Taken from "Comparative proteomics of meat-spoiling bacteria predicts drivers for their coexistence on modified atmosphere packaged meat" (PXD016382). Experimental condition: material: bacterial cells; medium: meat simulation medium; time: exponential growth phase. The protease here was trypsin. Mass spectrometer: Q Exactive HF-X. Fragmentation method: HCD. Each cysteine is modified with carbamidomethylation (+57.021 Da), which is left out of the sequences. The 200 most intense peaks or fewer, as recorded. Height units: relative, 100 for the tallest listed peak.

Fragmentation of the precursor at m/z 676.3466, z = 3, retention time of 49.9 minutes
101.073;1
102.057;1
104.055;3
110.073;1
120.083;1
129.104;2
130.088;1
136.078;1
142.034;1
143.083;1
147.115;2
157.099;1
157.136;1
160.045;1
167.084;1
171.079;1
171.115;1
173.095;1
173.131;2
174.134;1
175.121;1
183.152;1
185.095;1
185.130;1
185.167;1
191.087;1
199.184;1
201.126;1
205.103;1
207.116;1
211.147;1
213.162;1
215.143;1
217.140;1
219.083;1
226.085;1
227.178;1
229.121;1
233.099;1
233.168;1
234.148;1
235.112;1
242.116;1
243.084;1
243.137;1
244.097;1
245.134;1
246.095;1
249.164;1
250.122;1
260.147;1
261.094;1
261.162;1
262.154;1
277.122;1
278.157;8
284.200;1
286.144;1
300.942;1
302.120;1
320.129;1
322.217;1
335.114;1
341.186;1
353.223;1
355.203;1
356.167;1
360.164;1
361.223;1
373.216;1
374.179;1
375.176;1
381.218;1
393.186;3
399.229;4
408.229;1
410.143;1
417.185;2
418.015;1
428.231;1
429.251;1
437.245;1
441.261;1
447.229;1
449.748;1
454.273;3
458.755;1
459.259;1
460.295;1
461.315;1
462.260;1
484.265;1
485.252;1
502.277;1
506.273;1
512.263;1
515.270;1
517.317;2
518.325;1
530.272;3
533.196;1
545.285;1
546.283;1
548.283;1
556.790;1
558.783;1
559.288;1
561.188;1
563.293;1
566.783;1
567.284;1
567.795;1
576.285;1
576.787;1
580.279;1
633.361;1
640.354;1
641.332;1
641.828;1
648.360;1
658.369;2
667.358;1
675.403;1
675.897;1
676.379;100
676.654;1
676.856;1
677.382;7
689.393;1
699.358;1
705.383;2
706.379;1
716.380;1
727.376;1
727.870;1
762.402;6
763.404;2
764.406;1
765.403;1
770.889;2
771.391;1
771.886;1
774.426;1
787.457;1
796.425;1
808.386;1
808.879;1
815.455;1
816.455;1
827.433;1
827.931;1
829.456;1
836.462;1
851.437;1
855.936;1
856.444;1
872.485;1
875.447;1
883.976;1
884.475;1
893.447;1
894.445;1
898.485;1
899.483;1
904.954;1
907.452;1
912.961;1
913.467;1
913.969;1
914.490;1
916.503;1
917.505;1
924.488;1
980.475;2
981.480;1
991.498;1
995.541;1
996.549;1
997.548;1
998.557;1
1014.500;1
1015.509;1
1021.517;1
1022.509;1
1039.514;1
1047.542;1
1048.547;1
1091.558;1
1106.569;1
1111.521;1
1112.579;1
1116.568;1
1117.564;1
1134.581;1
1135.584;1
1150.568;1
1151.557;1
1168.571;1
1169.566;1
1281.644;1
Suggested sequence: YADRPIVTMSMGGMGVVSR
Estimated confidence: very strong, 99%
Not ruled out: none in contention
Modified residues: none
Formula: C85H143N25O26S3
Explained intensity: 17%
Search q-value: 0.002
Protein match: 3-dehydroquinate dehydratase (aroD, A0AAW8RCQ5)
Location: 195-213
Observed mass: 2026.018 Da
Peak annotations:
imm(M) 104.055
imm(Y) 136.078
y1 175.121
a2 207.116
b2 235.112
internal MGG 246.095
y2 262.154
internal TMS-H2O 302.120
internal TMS 320.129
y3 361.223
b7-H2O^2 399.229
b7^2 408.229
y9^2 447.229
b8-H2O^2 449.748
b8^2 458.755
b8^2+i 459.259
y4 460.295
b9-H2O^2 515.270
y5 517.317
y5+i 518.325
b10-H2O^2 558.783
b10-H2O^2+i 559.288
b10^2 567.795
y6 648.360
b6-NH3 699.358
y7 705.383
b6 716.380
y8 762.402
y8+i 763.404
y8+2i 764.406
y8+3i 765.403
a7 787.457
b7 815.455
b7+i 816.455
y9 893.447
y9+i 894.445
b8-H2O 898.485
b8-H2O+i 899.483
b8 916.503
b8+i 917.505
y10 980.475
y10+i 981.480
b9 1047.542
b9+i 1048.547
y11 1111.521
b10-H2O 1116.568
b10-H2O+i 1117.564
b10 1134.581
b10+i 1135.584